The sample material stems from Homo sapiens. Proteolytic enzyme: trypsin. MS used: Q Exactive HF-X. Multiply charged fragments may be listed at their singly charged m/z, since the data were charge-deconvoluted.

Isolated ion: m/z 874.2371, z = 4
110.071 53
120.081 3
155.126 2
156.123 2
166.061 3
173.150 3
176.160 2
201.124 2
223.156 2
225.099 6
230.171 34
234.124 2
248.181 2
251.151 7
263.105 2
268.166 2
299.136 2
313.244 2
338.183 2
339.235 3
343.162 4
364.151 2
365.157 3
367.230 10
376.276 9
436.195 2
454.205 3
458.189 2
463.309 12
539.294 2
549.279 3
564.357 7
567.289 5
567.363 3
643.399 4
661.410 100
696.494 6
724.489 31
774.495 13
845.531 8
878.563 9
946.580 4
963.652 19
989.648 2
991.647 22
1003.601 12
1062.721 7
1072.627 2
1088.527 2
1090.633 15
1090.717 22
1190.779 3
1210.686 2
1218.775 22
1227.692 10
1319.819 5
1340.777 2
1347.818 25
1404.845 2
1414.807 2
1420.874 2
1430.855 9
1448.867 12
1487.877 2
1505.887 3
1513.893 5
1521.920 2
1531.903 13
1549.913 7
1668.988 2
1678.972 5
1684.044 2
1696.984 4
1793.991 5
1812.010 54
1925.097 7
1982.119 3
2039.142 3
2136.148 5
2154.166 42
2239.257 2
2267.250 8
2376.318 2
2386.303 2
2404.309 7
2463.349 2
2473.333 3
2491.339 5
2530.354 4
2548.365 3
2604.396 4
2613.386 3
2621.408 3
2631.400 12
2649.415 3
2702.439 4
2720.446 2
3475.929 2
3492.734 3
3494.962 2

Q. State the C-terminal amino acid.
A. K (lysine).

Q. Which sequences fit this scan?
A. (tmt)-HK(tmt)PGIVQETTFDLGGDIHSGTALPTSK(tmt)
ID confidence: very high, 99%

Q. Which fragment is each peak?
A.
y4: 661.410
b12: 1812.010
immonium H: 110.071
b16: 2154.166
cleaved tag: 230.171
b2: 724.489
b8: 1347.818
b5: 991.647
b6: 1090.717
b7: 1218.775
a5: 963.652
y9: 1090.633
y5: 774.495
b10-H2O: 1531.903
y2: 463.309
b21-H2O: 2631.400
b9: 1448.867
y8: 1003.601
b1: 367.230
y10: 1227.692
b9-H2O: 1430.855
y1: 376.276
b4: 878.563
b17: 2267.250
y6: 845.531
b13: 1925.097
b18: 2404.309
b10: 1549.913
IH internal: 251.151
y3: 564.357
a6: 1062.721
HS internal: 225.099
a2: 696.494
b16-H2O: 2136.148
b19: 2491.339
a8: 1319.819
b12-H2O: 1793.991
b11-H2O: 1678.972
y7: 946.580
b20-H2O: 2530.354
b22-H2O: 2702.439
b11: 1696.984
DLGG internal: 343.162
y4-H2O: 643.399
b14: 1982.119
immonium F: 120.081
a7: 1190.779
b19-H2O: 2473.333
b20: 2548.365
a21: 2621.408
a1: 339.235
b21: 2649.415
b15: 2039.142
b22: 2720.446
TFD internal: 364.151
FD internal: 263.105
a19: 2463.349
a11: 1668.988
PGI internal: 268.166
a10: 1521.920
a18: 2376.318
a17: 2239.257
y11: 1340.777
IHS internal: 338.183
y2-H2O²⁺: 223.156
a9: 1420.874
y9-H2O: 1072.627
b18-H2O: 2386.303

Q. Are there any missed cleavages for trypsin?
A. No, none.

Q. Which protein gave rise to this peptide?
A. Afadin (AFDN, P55196), residues 524 to 550.

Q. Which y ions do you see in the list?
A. y1, y2, y3, y4, y5, y6, y7, y8, y9, y10 and y11.